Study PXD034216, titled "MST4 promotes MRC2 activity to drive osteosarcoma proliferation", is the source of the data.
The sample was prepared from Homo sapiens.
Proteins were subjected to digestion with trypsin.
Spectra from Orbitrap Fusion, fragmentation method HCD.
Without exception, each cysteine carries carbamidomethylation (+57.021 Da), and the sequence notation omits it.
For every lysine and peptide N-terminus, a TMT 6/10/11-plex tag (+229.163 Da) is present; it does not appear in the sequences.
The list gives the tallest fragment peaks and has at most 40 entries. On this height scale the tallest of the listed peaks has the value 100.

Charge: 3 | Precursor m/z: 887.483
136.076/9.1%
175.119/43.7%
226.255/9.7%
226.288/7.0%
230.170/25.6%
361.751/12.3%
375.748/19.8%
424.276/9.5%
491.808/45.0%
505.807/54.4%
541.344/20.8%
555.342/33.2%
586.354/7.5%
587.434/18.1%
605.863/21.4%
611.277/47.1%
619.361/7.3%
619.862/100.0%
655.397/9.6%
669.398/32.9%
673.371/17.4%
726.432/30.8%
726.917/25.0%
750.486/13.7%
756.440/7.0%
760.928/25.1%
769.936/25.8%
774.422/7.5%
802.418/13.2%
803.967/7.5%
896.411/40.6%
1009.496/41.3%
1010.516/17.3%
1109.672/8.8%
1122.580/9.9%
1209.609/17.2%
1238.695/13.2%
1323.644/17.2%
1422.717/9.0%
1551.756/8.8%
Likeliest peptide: KYPYVEVNSILGIDSAYDR (very high)
PTMs: only the fixed ones | Chemical formula: C116[13C]8H192N26[15N]2O36 | Theoretical neutral mass: 2659.4263 Da | Explained intensity: 69% | Bonds covered: 13 of 18 | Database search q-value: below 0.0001 | Residues whose order the peaks leave open: G12-D14, S15-D18
Annotation:
136.076/9.1% Y immonium
175.119/43.7% y1
226.255/9.7% ?
226.288/7.0% ?
230.170/25.6% intact tag
361.751/12.3% ?
375.748/19.8% b2++
424.276/9.5% b3++
491.808/45.0% ?
505.807/54.4% b4++
541.344/20.8% ?
555.342/33.2% b5++
586.354/7.5% ?
587.434/18.1% b1
605.863/21.4% ?
611.277/47.1% y5
619.361/7.3% ?
619.862/100.0% b6++
655.397/9.6% ?
669.398/32.9% b7++
673.371/17.4% ?
726.432/30.8% ?
726.917/25.0% ?
750.486/13.7% b2
756.440/7.0% ?
760.928/25.1% b9-H2O++
769.936/25.8% b9++
774.422/7.5% ?
802.418/13.2% ?
803.967/7.5% ?
896.411/40.6% y8
1009.496/41.3% y9
1010.516/17.3% ?
1109.672/8.8% b5
1122.580/9.9% y10
1209.609/17.2% y11
1238.695/13.2% ?
1323.644/17.2% y12
1422.717/9.0% y13
1551.756/8.8% y14